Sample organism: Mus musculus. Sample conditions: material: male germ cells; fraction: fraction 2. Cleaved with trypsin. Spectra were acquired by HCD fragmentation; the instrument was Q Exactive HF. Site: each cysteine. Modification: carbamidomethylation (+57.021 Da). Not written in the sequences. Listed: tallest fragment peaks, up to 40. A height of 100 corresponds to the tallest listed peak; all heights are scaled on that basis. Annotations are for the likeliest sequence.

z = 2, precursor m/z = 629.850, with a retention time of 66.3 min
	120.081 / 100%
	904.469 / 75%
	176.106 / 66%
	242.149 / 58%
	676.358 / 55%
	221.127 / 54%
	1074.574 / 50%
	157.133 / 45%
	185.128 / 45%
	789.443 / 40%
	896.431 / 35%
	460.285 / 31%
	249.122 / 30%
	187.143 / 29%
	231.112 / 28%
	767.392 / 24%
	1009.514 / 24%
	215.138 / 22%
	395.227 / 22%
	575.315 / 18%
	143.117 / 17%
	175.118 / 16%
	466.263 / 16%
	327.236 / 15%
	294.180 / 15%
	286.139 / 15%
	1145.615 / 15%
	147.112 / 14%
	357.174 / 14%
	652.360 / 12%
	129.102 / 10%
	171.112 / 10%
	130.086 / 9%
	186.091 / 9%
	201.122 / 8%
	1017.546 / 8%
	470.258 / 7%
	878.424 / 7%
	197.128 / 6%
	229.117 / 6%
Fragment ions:
| m/z | ion |
|---|---|
| 143.117 | GL-CO internal |
| 157.133 | a2 |
| 171.112 | GL internal |
| 175.118 | y1 |
| 185.128 | b2 |
| 187.143 | IT-CO internal |
| 197.128 | IT-H2O internal |
| 201.122 | LD-CO internal |
| 215.138 | IT internal |
| 229.117 | LD internal |
| 242.149 | b3 |
| 286.139 | GLD internal |
| 357.174 | AGLD internal |
| 395.227 | y7++ |
| 460.285 | y4 |
| 470.258 | b5 |
| 575.315 | y5 |
| 676.358 | y6 |
| 789.443 | y7 |
| 904.469 | y8 |
| 1017.546 | y9 |
| 1074.574 | y10 |
| 1145.615 | y11 |
Assignment: LAGLDITDATLR
Assignment confidence: secure, 99%
Molecular formula: C54H95N15O19
Explained intensity: 57%
Bonds covered: 9 of 11
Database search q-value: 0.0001
Residues the ladder does not order: A9-L11
Probably co-isolated: FTIEDSVATFK, 2+, precursor 629.32. Ions: y1 147.112, b2 249.122, y2 294.180, y4 466.263, y6 652.360, y7 767.392, y8 896.431, y9 1009.514